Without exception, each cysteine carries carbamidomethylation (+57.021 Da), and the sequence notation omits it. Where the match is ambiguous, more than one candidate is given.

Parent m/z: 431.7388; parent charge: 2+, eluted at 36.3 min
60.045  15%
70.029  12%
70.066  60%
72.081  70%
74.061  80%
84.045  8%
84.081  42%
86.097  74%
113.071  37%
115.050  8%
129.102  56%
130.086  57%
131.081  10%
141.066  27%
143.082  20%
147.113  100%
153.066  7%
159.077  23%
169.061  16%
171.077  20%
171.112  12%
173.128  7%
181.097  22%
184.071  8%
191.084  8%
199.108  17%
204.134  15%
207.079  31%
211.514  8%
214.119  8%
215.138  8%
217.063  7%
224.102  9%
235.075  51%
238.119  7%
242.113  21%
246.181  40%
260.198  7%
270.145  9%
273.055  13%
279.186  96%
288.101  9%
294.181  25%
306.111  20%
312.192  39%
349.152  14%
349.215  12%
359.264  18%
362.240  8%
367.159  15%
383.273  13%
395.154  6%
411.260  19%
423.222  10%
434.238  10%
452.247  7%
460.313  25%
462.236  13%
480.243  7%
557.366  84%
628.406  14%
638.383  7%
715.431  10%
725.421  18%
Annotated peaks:
y1 147.113
y2 246.181
y3 359.264
y4 460.313
y5 557.366
y5^2+ 279.186
y6 628.406
y7 715.431
b2 235.075
b3 306.111
y1-18 129.102
y1-17 130.086
y7-18^2+ 349.215
b2-64 171.077
b2-18 217.063
b3-64 242.113
b3-18 288.101
a2 207.079
prec-17^2+ 423.222
int SA-28 131.081
int SA-18 141.066
int SA 159.077
int PT-28 171.112
int PT-18 181.097
int PT 199.108
int TL 215.138
int APT 270.145
int PTL-18 294.181
int PTL 312.192
int PTLV 411.260
Imm-S 60.045
Imm-P 70.066
Imm-V 72.081
Imm-T 74.061
Imm-K-17 84.081
Imm-L/I 86.097
What it could be:
1) M(+15.99)SAPTLVK	firm, 99%
PTMs: oxidation on M1
Formula: C37H67N9O12S
Monoisotopic mass: 861.4630 Da
Mass error: +0.1 ppm
Bonds covered: 7 of 7
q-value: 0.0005
Order taken from the database: none

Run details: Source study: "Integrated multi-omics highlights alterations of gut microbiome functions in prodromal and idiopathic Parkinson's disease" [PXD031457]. Conditions of this sample: organism: human gut metagenome; material: feces; clinical group: idiopathic REM sleep behaviour disorder. The proteins underwent trypsin digestion. Acquired on Q Exactive HF.